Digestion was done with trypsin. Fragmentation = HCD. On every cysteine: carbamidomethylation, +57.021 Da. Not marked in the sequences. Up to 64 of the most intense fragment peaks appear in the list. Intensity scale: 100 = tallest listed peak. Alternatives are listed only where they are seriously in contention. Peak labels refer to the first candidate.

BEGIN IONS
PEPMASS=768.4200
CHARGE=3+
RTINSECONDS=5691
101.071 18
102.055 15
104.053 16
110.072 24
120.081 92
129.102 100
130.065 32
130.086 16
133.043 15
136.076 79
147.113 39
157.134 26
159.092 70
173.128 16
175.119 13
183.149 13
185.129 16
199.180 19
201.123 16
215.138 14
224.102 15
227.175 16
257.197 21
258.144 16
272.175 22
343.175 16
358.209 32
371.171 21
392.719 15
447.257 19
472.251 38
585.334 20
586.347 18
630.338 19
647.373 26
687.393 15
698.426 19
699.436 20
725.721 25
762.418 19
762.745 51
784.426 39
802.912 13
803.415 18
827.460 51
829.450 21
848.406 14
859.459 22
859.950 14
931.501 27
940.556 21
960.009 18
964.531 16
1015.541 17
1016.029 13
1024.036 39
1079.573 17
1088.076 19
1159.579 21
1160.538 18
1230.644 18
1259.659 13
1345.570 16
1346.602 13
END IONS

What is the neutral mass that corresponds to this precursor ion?
2302.238 Da, calculated as (m/z − 1.00728) × 3.

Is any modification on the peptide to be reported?
No, nothing to report.

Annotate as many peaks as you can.
147.113 y1 +K, 447.257 y4 +ATQ, 647.373 y6 +SI, 784.426 y7 +H, 392.719 y7 2+, 931.501 y8 +F, 1230.644 y11 +ADL, 802.912 y14 2+ +TCL, 859.459 y15 2+ +L, 1024.036 y18 2+ +ESL, 1088.076 y19 2+ +K, 725.721 y19 3+, 257.197 b2 +KK, 129.102 b2 2+, 586.347 b5 +ESL, 699.436 b6 +L, 1259.659 b11, 630.338 b11 2+, 964.531 b17 2+, 130.086 y1-NH3, 258.144 y2-NH3, 358.209 y3-H2O, 1079.573 y19-NH3 2+, 472.251 b8-NH3 2+, 762.418 precursor-H2O 3+, 762.745 precursor-NH3 3+, 157.134 internal LA-CO, 173.128 internal SL-CO, 185.129 internal LA, 199.180 internal LL-CO, 201.123 internal SL, 215.138 internal LT, 227.175 internal LL, 101.071 Q immonium, 102.055 E immonium, 110.072 H immonium, 120.081 F immonium, 133.043 C(cam) immonium, 803.415 y14 2+ iso1

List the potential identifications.
#1 KKESLLTCLADLFHSIATQK (prob. 99%)